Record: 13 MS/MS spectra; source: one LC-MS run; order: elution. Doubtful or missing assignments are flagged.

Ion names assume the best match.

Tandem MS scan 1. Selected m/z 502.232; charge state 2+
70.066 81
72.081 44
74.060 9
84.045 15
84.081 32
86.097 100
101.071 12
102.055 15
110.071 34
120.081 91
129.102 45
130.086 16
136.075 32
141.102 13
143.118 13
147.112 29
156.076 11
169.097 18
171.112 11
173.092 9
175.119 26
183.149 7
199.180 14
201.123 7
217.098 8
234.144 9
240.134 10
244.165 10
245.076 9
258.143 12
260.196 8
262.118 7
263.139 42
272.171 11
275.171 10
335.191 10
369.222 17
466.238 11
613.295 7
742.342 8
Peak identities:
y1 147.112
y2 234.144
y3 335.191
y5 613.295
y6 742.342
b2 262.118
y1-H2O 129.102
y1-NH3 130.086
imm(T) 74.060
imm(E-H2O) 84.045
imm(K-NH3) 84.081
imm(E) 102.055
imm(F) 120.081
Assignment: FNEFMTSK
Confidence in the match: 95%
Alternatives: nothing close
Elemental formula: C45H66N10O14S
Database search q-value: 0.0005
Protein: Formin-binding protein 1 (Fnbp1, Q80TY0)
Protein's organism: Mus musculus
Measured neutral mass: 1002.449 Da

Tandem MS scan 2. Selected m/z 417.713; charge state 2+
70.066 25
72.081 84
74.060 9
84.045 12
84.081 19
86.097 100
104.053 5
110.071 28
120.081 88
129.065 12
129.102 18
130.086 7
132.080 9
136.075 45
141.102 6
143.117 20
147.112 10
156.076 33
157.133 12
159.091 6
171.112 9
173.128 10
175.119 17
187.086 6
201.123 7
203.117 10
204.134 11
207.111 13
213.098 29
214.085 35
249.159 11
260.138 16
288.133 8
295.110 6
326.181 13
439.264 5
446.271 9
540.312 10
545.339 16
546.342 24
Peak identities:
y1 156.076
y2 213.098
y3 326.181
y4 439.264
y5 540.312
b2 295.110
imm(T) 74.060
imm(L/I) 86.097
imm(M) 104.053
imm(H) 110.071
imm(F) 120.081
Assignment: FM[+15.9949]TLLGH
Confidence in the match: 85%
Alternatives: nothing close
Elemental formula: C38H59N9O10S
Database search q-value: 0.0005
Protein: 2-oxoglutarate dehydrogenase-like, mitochondrial (Ogdhl, E9Q7L0)
Protein's organism: Mus musculus
Measured neutral mass: 833.411 Da
Termini: one end was not made by the enzyme

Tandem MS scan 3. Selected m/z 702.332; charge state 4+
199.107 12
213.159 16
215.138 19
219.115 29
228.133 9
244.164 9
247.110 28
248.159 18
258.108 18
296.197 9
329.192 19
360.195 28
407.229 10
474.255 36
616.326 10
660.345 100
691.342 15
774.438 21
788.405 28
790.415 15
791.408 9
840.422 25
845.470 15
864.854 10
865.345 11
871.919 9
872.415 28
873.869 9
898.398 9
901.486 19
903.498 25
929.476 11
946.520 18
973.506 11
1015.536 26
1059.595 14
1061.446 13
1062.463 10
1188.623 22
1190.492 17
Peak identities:
y2 248.159
y4 474.255
y7 774.438
y8 845.470
y9 946.520
y10 1059.595
b2 199.107
b15++ 873.869
y9-NH3 929.476
b15-H2O++ 864.854
b15-NH3++ 865.345
Assignment: TPTGNVWMTHEEM[+15.9949]ESLTAATKPETK isolated at M+1
Confidence in the match: 45%
Alternatives: TPTGNVWM[+15.9949]THEEMESLTAATKPETK isolated at M+1 [40%]
The doubt is over which residue is modified.
Protein: Liprin-alpha-3 (Ppfia3, P60469)
Protein's organism: Mus musculus
Measured neutral mass: 2805.299 Da (M+1 peak)

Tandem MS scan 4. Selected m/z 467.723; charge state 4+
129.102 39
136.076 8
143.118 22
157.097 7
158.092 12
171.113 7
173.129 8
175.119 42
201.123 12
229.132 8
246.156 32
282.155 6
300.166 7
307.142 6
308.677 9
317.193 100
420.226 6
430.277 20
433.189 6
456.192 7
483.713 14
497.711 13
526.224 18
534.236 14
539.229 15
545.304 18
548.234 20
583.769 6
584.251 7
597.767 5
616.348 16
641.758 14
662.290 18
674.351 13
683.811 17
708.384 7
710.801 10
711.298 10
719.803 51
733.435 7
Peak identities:
y1 175.119
y2 246.156
y3 317.193
y4 430.277
y5 545.304
y6 674.351
b2 157.097
y1-NH3 158.092
y2-NH3 229.132
y3-NH3 300.166
a2 129.102
int GI-CO 143.118
int GI 171.113
int IS-CO 173.129
int IS 201.123
Assignment: GVGIISEGNETVEDIAAR + a calcium ion in place of two protons (+37.947 Da) (site open)
Confidence in the match: 40%
Alternatives: nothing close
Measured neutral mass: 1866.863 Da

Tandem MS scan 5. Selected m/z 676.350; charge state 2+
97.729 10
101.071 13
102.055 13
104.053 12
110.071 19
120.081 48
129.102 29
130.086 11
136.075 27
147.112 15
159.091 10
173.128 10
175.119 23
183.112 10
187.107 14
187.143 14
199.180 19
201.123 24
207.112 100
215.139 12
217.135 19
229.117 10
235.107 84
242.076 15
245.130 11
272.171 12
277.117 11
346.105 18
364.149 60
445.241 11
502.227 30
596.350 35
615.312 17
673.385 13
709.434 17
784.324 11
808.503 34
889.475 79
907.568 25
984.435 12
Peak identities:
y1 147.112
y7 889.475
y7++ 445.241
b2 235.107
b3 364.149
y1-H2O 129.102
y1-NH3 130.086
a2 207.112
int EV-CO 201.123
int PF-CO 217.135
int EV 229.117
int PF 245.130
int FE 277.117
int PFEQ 502.227
int PFEQI 615.312
imm(Q) 101.071
imm(E) 102.055
imm(F) 120.081
Assignment: SFEVPFEQIQK
Confidence in the match: 60%
Alternatives: nothing close
Measured neutral mass: 1350.685 Da

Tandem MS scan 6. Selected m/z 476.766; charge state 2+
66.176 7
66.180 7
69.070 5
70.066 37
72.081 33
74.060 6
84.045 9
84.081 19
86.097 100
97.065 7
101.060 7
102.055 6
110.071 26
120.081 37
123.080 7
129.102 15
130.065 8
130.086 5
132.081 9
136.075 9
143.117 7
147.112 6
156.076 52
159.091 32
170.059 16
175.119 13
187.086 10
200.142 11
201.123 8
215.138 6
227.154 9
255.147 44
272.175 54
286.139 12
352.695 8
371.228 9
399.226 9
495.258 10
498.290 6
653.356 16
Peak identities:
y1 156.076
y2 255.147
y6 653.356
a2 272.175
int GLD 286.139
int IGLD 399.226
imm(V) 72.081
imm(L/I) 86.097
imm(H) 110.071
imm(W) 159.091
Assignment: WIGLDLVH
Confidence in the match: 45%
Alternatives: nothing close
Measured neutral mass: 951.517 Da

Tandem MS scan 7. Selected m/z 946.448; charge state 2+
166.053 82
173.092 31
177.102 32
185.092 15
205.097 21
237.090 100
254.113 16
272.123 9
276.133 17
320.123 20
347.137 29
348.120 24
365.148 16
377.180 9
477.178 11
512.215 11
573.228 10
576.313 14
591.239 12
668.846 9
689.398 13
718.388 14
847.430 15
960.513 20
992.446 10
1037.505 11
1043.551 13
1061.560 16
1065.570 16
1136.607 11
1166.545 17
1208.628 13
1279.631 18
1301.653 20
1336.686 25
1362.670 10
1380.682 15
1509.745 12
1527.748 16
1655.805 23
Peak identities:
y1 166.053
y2 237.090
y3 365.148
y4 512.215
y8 992.446
y11 1301.653
b2 205.097
b3 320.123
b6 591.239
b10 1037.505
b11 1166.545
b12 1279.631
b13 1380.682
b14 1527.748
b15 1655.805
y2-CH4SO 173.092
y3-H2O 347.137
y3-NH3 348.120
b6-H2O 573.228
b13-H2O 1362.670
b14-H2O 1509.745
a2 177.102
int PS 185.092
int PSS-H2O 254.113
int PSS 272.123
int FQ 276.133
int TFQ 377.180
int PVLHE 576.313
int PVLHEL 689.398
Assignment: GFDPSSPVLHELTFQAM[+15.9949]
Confidence in the match: 99%
Alternatives: nothing close
Elemental formula: C85H126N20O27S
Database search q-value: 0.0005
Protein: Syntaxin-binding protein 1 (Stxbp1, O08599)
Protein's organism: Mus musculus
Measured neutral mass: 1890.881 Da
Termini: one end was not made by the enzyme

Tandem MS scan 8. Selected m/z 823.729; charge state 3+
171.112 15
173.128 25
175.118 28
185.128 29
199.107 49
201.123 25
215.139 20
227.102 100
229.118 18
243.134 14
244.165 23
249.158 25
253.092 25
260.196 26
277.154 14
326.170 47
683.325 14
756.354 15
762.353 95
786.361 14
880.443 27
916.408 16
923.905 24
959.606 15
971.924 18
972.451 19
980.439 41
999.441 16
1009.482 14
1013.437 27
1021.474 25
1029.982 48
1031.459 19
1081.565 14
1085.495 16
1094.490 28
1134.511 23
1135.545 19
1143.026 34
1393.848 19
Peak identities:
y2 260.196
y7 880.443
y8 1009.482
y15++ 923.905
y16++ 980.439
y17++ 1029.982
y18++ 1094.490
y19++ 1143.026
y19+++ 762.353
b2 185.128
y16-NH3++ 971.924
y17-NH3++ 1021.474
y18-H2O++ 1085.495
y19-NH3++ 1134.511
int PEV 326.170
Assignment: LAPEVLEDLVQNTEFSEQELK plus a calcium ion in place of two protons (+37.947 Da), site not determined
Confidence in the match: 40%
Alternatives: nothing close
Measured neutral mass: 2468.165 Da

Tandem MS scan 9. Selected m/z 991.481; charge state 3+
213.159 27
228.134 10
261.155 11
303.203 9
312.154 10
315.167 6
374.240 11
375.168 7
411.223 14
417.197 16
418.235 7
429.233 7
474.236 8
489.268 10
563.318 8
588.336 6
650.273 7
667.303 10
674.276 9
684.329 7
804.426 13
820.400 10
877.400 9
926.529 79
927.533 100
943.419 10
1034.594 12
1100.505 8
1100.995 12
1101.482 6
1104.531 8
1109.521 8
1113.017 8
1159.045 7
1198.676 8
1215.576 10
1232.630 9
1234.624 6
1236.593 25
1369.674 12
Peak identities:
y2 261.155
y3 374.240
y4 489.268
y5 588.336
y7 877.400
y10 1232.630
y11 1369.674
y19++ 1159.045
b2 213.159
b4 429.233
y10-NH3 1215.576
y18-H2O++ 1100.505
y18-NH3++ 1100.995
b4-H2O 411.223
int SIN 315.167
int VQM[+15.9949] 375.168
Assignment: VLESINVQM[+15.9949]DEN[+0.9840]TLHEILC[+57.0215]EVDLNK
Confidence in the match: 55%
Alternatives: VLESINVQ[+0.9840]M[+15.9949]DENTLHEILC[+57.0215]EVDLNK [15%]; VLESINVQM[+15.9949]DENTLHEILC[+57.0215]EVDLNK isolated at M+1 [10%]; VLESIN[+0.9840]VQM[+15.9949]DENTLHEILC[+57.0215]EVDLNK [5%]
Protein: Glycerol-3-phosphate dehydrogenase, mitochondrial (Gpd2, Q64521)
Protein's organism: Mus musculus
Measured neutral mass: 2971.421 Da

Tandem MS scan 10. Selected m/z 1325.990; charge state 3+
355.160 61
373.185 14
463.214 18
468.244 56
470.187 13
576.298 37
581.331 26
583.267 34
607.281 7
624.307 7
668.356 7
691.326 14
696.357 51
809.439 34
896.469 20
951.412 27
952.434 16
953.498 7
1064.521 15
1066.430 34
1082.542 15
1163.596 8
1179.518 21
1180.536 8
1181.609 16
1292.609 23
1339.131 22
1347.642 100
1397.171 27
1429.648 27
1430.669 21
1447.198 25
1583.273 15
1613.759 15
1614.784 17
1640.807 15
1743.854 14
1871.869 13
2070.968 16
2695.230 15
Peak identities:
y4 463.214
y5 576.298
y6 691.326
y8 951.412
y9 1066.430
y10 1179.518
y11 1292.609
y12 1429.648
y14 1613.759
y16 1871.869
y18 2070.968
y24++ 1347.642
y25++ 1397.171
y28++ 1583.273
b5 583.267
b6 696.357
b7 809.439
b8 896.469
b9 1082.542
b10 1181.609
y24-NH3++ 1339.131
b9-H2O 1064.521
b10-H2O 1163.596
a6 668.356
int PQE 355.160
int SWV 373.185
int PQEL 468.244
int DPQE 470.187
int PQELL 581.331
int PNNQGI 624.307
Assignment: LDPQELLSWVVPNNQGIAQEEALHLIDEMDLNSDK isolated at M+2
Confidence in the match: 99%
Alternatives: nothing close
Elemental formula: C173H273N45O60S
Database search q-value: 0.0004
Protein: Reticulocalbin-2 (Rcn2, Q8BP92)
Protein's organism: Mus musculus
Measured neutral mass: 3974.948 Da (M+2 peak)

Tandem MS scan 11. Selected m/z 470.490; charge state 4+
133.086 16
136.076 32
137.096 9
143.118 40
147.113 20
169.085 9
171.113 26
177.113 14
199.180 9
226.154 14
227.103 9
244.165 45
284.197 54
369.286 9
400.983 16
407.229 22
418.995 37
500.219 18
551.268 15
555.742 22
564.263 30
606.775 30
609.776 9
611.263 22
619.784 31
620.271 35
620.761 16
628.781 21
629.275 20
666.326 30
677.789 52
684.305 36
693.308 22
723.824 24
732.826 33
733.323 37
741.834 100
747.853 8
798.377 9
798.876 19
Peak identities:
y1 147.113
y2 244.165
y3 407.229
y9++ 628.781
y10++ 693.308
y11++ 741.834
y12++ 798.377
b2 171.113
b3 284.197
y2-H2O 226.154
y9-H2O++ 619.784
y9-NH3++ 620.271
y10-H2O++ 684.305
y11-H2O++ 732.826
y11-NH3++ 733.323
a2 143.118
int PE 227.103
imm(Y) 136.076
Assignment: LGLIPEEFFQFLYPK with a calcium ion in place of two protons (+37.947 Da) (unlocalised)
Confidence in the match: 90%
Alternatives: nothing close
Protein: ATP synthase peripheral stalk subunit b, mitochondrial (Atp5pb, Q9CQQ7)
Protein's organism: Mus musculus
Measured neutral mass: 1877.931 Da

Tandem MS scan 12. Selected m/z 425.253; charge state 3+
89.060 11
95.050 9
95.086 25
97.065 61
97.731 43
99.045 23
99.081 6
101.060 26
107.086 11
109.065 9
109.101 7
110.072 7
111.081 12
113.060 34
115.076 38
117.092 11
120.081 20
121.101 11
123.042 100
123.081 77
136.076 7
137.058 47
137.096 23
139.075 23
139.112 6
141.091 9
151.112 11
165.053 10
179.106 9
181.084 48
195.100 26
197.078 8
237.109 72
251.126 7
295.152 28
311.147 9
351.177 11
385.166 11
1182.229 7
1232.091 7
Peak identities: no assignments
Assignment: EDLVKVSEILK isolated at M+1
Confidence in the match: 45%
Alternatives: nothing close
Measured neutral mass: 1272.737 Da (M+1 peak)

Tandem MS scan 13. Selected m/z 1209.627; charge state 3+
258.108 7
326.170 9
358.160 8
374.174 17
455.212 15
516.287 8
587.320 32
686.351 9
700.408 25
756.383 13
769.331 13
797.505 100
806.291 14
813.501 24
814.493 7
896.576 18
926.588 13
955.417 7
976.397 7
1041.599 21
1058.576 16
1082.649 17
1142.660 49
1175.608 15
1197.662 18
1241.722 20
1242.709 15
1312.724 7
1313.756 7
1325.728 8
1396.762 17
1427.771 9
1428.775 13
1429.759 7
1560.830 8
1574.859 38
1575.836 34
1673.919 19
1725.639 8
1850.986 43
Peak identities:
y6 797.505
y7 896.576
y8 1082.649
y9 1197.662
y10 1325.728
y11 1396.762
y15 1850.986
int IPD 326.170
int DIE 358.160
int PDIE 455.212
Assignment: ELLSEASFQEALQESIPDIEAQDWVPLWLLR isolated at M+1
Confidence in the match: 60%
Alternatives: nothing close
Measured neutral mass: 3625.859 Da (M+1 peak)

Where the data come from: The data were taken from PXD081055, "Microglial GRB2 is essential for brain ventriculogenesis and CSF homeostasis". Derived from Mus musculus. Recorded for this sample: material: whole brain; genotype: wild type (Grb2 fl/fl control). Peptides were produced with trypsin as the protease. Note that the data were acquired on Q Exactive Plus with HCD fragmentation.